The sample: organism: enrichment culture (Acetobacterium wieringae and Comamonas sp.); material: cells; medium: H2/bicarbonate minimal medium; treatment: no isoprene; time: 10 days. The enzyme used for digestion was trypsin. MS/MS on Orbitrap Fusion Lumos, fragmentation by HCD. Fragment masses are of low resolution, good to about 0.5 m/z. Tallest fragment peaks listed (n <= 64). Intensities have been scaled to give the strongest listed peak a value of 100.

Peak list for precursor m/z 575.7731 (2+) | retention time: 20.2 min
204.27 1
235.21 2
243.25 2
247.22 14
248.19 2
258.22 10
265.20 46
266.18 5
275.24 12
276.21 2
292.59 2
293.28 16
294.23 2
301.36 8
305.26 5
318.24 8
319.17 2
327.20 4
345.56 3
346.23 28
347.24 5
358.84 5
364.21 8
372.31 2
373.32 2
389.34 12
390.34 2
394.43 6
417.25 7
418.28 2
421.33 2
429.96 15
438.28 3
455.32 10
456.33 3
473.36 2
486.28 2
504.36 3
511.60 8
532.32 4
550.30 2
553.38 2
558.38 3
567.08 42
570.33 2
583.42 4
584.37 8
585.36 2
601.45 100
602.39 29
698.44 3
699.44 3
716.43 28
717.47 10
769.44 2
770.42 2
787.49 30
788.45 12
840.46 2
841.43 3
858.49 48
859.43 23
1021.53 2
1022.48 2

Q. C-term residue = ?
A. Residue: lysine (K).

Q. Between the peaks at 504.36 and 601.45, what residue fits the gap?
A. A gap of 97.09 fits proline (P), residue mass 97.05.

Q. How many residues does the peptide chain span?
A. 10 residues.

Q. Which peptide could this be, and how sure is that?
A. EYAADPDNKK
Certainty: confident

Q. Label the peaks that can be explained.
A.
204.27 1 ?
235.21 2 ?
243.25 2 ?
247.22 14 ?
248.19 2 ?
258.22 10 y2-NH3
265.20 46 a2
266.18 5 ?
275.24 12 y2
276.21 2 ?
292.59 2 ?
293.28 16 b2
294.23 2 ?
301.36 8 y5++
305.26 5 ?
318.24 8 ?
319.17 2 ?
327.20 4 ?
345.56 3 ?
346.23 28 b3-H2O
347.24 5 ?
358.84 5 y6++
364.21 8 b3
372.31 2 y3-NH3
373.32 2 ?
389.34 12 y3
390.34 2 y3 iso1
394.43 6 y7++
417.25 7 b4-H2O
418.28 2 ?
421.33 2 ?
429.96 15 y8++
438.28 3 ?
455.32 10 ?
456.33 3 ?
473.36 2 ?
486.28 2 y4-H2O
504.36 3 y4
511.60 8 ?
532.32 4 b5-H2O
550.30 2 b5
553.38 2 ?
558.38 3 ?
567.08 42 precursor-H2O++
570.33 2 ?
583.42 4 y5-H2O
584.37 8 y5-NH3
585.36 2 y5-NH3 iso1
601.45 100 y5
602.39 29 y5 iso1
698.44 3 y6-H2O
699.44 3 y6-NH3
716.43 28 y6
717.47 10 y6 iso1
769.44 2 y7-H2O
770.42 2 y7-NH3
787.49 30 y7
788.45 12 y7 iso1
840.46 2 y8-H2O
841.43 3 y8-NH3
858.49 48 y8
859.43 23 ?
1021.53 2 ?
1022.48 2 ?

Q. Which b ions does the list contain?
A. b2, b3 and b5.

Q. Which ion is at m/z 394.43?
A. m/z 394.43 corresponds to y7++, i.e. the last 7 residues (ADPDNKK), charge 2+.

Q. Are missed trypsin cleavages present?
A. No cut occurred after K9, so the count is 1.

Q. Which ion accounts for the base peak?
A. The ion y5 accounts for m/z 601.45: the last 5 residues (PDNKK), charge 1+.